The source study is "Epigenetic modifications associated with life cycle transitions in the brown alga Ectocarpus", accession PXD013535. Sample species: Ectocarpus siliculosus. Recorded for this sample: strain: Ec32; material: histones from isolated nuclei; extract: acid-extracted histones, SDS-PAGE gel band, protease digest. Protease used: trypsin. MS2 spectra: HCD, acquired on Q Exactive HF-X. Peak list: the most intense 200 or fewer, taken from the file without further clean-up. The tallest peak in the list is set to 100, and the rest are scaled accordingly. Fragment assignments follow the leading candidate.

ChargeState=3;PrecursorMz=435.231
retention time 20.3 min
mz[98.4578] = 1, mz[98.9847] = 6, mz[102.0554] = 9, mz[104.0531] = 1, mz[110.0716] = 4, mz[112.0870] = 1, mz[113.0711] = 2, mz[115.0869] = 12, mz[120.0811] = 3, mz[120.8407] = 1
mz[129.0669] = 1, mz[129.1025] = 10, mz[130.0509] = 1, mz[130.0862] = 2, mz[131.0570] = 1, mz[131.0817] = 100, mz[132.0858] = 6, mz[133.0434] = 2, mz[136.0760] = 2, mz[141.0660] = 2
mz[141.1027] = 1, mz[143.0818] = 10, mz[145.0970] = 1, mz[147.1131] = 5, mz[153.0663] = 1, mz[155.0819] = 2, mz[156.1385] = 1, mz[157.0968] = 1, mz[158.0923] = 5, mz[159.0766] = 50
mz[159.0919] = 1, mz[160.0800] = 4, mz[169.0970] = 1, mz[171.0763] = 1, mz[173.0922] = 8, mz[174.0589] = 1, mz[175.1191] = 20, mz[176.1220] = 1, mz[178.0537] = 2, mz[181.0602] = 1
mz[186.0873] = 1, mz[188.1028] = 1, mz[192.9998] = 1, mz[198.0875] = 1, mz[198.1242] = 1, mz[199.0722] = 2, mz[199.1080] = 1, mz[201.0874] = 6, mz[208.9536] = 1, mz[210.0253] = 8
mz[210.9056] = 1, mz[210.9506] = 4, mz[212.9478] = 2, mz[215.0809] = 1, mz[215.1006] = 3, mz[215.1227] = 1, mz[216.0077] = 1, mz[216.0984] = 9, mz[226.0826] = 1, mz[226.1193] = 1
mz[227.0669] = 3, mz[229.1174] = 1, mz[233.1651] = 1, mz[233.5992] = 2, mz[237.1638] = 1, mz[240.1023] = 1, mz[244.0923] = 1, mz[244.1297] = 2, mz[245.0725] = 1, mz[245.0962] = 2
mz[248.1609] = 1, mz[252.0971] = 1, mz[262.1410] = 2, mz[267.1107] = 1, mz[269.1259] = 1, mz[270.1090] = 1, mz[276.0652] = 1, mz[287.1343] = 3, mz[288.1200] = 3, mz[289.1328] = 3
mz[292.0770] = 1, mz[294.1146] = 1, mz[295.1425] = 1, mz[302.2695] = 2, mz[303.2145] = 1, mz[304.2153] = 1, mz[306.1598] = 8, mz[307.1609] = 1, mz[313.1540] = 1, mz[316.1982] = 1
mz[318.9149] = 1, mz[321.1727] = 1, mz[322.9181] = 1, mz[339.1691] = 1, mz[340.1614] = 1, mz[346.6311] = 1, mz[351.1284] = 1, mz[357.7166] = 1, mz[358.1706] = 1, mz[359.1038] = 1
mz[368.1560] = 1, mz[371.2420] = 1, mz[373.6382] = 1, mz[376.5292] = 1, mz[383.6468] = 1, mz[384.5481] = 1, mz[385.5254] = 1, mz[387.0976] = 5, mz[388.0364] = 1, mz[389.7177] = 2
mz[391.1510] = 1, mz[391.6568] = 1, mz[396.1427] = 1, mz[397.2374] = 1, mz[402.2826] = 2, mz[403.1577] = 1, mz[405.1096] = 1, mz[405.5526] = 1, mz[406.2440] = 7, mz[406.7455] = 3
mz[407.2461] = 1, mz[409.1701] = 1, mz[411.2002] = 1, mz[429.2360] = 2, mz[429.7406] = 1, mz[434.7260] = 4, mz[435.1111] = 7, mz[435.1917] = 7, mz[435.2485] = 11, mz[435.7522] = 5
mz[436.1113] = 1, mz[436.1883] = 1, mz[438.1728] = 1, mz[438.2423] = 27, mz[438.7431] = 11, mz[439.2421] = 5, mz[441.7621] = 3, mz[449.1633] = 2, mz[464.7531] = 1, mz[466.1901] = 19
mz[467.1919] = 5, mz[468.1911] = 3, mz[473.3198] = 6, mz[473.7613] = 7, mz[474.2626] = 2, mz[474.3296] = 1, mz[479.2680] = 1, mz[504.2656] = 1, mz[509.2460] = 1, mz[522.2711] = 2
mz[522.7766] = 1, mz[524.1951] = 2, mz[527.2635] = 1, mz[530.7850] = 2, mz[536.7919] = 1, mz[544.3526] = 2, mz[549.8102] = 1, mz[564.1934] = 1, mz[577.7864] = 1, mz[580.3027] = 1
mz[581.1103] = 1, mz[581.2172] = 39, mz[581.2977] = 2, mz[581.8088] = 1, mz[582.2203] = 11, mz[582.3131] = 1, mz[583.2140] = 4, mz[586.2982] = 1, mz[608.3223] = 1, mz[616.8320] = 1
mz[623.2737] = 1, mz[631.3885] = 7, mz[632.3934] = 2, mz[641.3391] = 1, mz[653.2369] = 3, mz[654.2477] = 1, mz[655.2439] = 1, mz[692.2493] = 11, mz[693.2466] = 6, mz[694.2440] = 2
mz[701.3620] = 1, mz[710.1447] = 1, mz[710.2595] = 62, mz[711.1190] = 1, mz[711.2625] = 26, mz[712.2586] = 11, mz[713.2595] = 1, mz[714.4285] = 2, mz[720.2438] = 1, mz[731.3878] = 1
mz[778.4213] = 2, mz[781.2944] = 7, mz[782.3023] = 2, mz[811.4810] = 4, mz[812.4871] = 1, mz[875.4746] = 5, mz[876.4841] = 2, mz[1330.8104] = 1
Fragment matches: y1 = 175.1191; y2 = 303.2145; y3 = 402.2826; y4 = 473.3198; y4^2+ = 237.1638; y5 = 544.3526; y6 = 631.3885; y6^2+ = 316.1982; y7 = 778.4213; y7^2+ = 389.7177; y8 = 875.4746; y8^2+ = 438.2423; y9^2+ = 473.7613; y10^2+ = 530.7850; b2 = 143.0818; b3 = 244.1297; b4 = 358.1706; y1-NH3 = 158.0923; y7-CH4SO = 714.4285; y7-CH4SO^2+ = 357.7166; y8-CH4SO = 811.4810; y8-CH4SO^2+ = 406.2440; y9-CH4SO^2+ = 441.7621; y9-H2O^2+ = 464.7531; y10-NH3^2+ = 522.2711; b3-H2O = 226.1193; b4-H2O = 340.1614; b5-H2O = 411.2002; a2 = 115.0869; int. ATN-H2O = 269.1259; int. ATN = 287.1343; imm(M) = 104.0531; imm(R-NH3) = 112.0870; y1 isotope = 176.1220; y8-CH4SO^2+ isotope = 406.7455; y8-CH4SO^2+ 2nd isotope = 407.2461; y8^2+ isotope = 438.7431; y8^2+ 2nd isotope = 439.2421; y9^2+ isotope = 474.2626; y10-NH3^2+ isotope = 522.7766; y6 isotope = 632.3934; y8-CH4SO isotope = 812.4871; y8 isotope = 876.4841
Ranked matches:
- AATNAPM[Oxidation]SAAVKR [near certain]
Modifications: oxidation on M7 | Elemental formula: C53H94N18O18S | Calculated mass: 1302.6714 Da | Bonds covered: 11 of 12 | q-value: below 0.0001 | From protein: MRPL25 domain-containing protein (Esi_0058_0050, D7G4S4) | Residues: 212-224 | Precursor neutral mass: 1302.671 Da